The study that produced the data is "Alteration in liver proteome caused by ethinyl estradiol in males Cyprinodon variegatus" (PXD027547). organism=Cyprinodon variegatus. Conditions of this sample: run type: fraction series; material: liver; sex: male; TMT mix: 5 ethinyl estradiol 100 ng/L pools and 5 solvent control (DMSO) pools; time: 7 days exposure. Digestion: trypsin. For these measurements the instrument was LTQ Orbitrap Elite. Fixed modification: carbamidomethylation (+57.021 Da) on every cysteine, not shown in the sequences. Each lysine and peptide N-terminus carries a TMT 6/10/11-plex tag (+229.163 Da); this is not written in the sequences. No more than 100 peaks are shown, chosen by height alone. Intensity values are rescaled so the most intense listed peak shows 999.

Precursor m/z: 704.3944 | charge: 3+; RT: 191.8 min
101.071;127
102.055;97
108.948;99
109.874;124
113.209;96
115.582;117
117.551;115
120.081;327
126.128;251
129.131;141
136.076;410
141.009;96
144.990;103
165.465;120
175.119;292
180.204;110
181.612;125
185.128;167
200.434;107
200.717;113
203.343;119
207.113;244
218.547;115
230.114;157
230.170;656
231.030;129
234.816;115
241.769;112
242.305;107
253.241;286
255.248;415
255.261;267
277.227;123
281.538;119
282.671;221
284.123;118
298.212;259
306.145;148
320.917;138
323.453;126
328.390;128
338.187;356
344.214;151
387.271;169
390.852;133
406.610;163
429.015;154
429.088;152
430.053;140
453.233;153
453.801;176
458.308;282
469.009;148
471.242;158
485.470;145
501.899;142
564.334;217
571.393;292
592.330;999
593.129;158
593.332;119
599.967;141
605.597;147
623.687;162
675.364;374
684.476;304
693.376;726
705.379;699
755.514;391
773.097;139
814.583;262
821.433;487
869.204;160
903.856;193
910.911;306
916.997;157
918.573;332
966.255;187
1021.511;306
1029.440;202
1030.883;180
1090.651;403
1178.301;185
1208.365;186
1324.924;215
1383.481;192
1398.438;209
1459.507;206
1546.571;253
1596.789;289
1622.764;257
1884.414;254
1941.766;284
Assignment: NTFTQEATAYALLALVR - 99%
Calculated mass: 2110.1625 Da
Mass error: -0.6 ppm
Intensity explained: 40%
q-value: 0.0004
Species: Cyprinodon variegatus
Precursor neutral mass: 2110.161 Da
Residues whose order the peaks leave open: T2-F3, E6-A7, T8-A9, L15-V16
Annotated peaks: b(3) = 592.330, b(4) = 693.376, intact tag = 230.170, b(5) = 821.433, Y immonium = 136.076, y(10) = 1090.651, y(7) = 755.514, b(4)-18 = 675.364, y(8) = 918.573, F immonium = 120.081, b(7) = 1021.511, y(6) = 684.476, y(1) = 175.119, y(5) = 571.393, y(4) = 458.308, ALL internal = 298.212, reporter ion = 126.128, a(3) = 564.334, y(3) = 387.271, b(1) = 344.214, AYA internal = 306.145, reporter ion = 129.131, Q immonium = 101.071, b(3) 13C = 593.332, E immonium = 102.055